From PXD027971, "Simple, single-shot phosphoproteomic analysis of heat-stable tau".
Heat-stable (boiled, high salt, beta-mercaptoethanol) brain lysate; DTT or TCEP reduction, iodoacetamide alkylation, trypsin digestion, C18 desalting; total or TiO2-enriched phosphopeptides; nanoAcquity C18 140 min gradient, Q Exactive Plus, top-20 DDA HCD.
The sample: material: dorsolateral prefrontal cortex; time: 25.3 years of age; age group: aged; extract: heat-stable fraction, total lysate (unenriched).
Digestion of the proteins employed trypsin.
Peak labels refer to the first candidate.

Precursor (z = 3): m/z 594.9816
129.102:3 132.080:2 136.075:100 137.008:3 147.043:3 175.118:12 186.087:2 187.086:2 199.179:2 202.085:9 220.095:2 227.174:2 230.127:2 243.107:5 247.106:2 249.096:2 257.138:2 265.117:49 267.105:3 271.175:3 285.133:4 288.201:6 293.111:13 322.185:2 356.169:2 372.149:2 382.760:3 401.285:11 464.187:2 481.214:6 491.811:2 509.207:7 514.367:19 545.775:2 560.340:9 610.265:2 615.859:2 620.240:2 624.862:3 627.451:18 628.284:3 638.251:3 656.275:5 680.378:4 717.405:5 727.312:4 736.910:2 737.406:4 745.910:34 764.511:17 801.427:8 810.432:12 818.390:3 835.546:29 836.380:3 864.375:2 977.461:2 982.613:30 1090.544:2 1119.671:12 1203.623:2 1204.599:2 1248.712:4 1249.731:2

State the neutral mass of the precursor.
Result 1781.923 Da; calc: (m/z − 1.00728) × 3.

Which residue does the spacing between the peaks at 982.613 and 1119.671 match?
The distance between the peaks is 137.058, which fits the residue mass of histidine (H), 137.059.

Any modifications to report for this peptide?
No modification to report.

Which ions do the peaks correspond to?
175.12  y1
288.20  y2
401.29  y3
514.37  y4
627.45  y5
764.51  y6
382.76  y6²⁺
835.55  y7
982.61  y8
491.81  y8²⁺
1119.67  y9
560.34  y9²⁺
1248.71  y10
624.86  y10²⁺
717.41  y12²⁺
745.91  y13²⁺
810.43  y14²⁺
293.11  b2
271.18  y2-NH3
615.86  y10-H2O²⁺
680.38  y11-NH3²⁺
736.91  y13-H2O²⁺
801.43  y14-H2O²⁺
265.12  a2
186.09  internal GQ
199.18  internal LL-CO
227.17  internal LL
243.11  internal GGQ
249.10  internal EH-H2O
257.14  internal HF-CO
267.11  internal EH
285.13  internal HF
322.19  internal AHL
356.17  internal HFA
372.15  internal EGGQ
136.08  imm(Y)

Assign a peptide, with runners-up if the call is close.
- YEGGQEHFAHLLILR | 0.99

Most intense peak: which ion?
At m/z 136.075: imm(Y), corresponding to the immonium ion of tyrosine.

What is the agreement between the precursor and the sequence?
From the calculated m/z, 594.9810, an error of +0.9 ppm follows.

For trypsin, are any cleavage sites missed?
Zero missed sites.

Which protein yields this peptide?
Alpha-1-acid glycoprotein (ORM1, F7H7G9, Macaca mulatta), residues 109 to 123; the same sequence is also encoded elsewhere (other genes: 1).